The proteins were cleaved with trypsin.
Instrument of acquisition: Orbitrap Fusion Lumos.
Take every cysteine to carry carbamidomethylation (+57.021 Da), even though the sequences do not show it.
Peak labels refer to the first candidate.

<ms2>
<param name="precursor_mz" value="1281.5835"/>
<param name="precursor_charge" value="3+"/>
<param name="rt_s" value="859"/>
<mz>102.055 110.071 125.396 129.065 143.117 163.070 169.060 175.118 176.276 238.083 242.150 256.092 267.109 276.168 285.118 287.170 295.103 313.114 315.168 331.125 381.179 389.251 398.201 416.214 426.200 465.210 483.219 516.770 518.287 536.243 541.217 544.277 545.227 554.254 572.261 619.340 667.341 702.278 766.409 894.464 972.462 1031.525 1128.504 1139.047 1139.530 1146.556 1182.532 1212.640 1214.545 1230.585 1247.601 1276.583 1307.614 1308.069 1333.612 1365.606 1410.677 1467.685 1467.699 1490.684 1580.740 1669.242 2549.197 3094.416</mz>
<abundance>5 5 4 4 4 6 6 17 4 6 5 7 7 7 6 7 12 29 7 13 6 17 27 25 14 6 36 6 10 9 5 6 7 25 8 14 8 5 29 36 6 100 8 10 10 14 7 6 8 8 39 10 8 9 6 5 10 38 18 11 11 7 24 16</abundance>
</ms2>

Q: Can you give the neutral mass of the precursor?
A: 3841.729 Da. Working: subtract the proton mass 1.00728 from the m/z, then multiply by 3.

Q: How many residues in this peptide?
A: Length: 34 residues.

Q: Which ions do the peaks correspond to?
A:
* 175.118 = y1 +R
* 276.168 = y2 +T
* 389.251 = y3 +L
* 518.287 = y4 +E
* 619.340 = y5 +T
* 766.409 = y6 +F
* 894.464 = y7 +Q
* 1031.525 = y8 +H
* 1146.556 = y9 +D
* 1247.601 = y10 +T
* 1410.677 = y11 +Y
* 1467.685 = y12 +G
* 1214.545 = y20++
* 331.125 = b4
* 572.261 = b7 +IGA
* 1230.585 = y10-NH3
* 169.060 = b2-H2O
* 256.092 = b3-H2O
* 313.114 = b4-H2O
* 426.200 = b5-H2O
* 483.219 = b6-H2O
* 554.254 = b7-H2O
* 667.341 = b8-H2O
* 102.055 = a1
* 129.065 = int GA
* 242.150 = int IGA
* 315.168 = int SNL
* 110.071 = H immonium

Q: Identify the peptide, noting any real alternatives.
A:
1. EGSGIGAIDSNLDWSHNFTNM[+15.9949]LGYTDHQFTELTR - 98%

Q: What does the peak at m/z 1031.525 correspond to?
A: The m/z 1031.525 peak is y8, meaning the last 8 residues (HQFTELTR), charge 1+.

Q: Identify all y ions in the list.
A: y1, y2, y3, y4, y5, y6, y7, y8, y9, y10, y11, y12 and y20.

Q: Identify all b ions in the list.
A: b4 and b7.

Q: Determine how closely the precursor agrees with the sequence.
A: The theoretical value, m/z 1281.5832, yields a relative error of +0.2 ppm.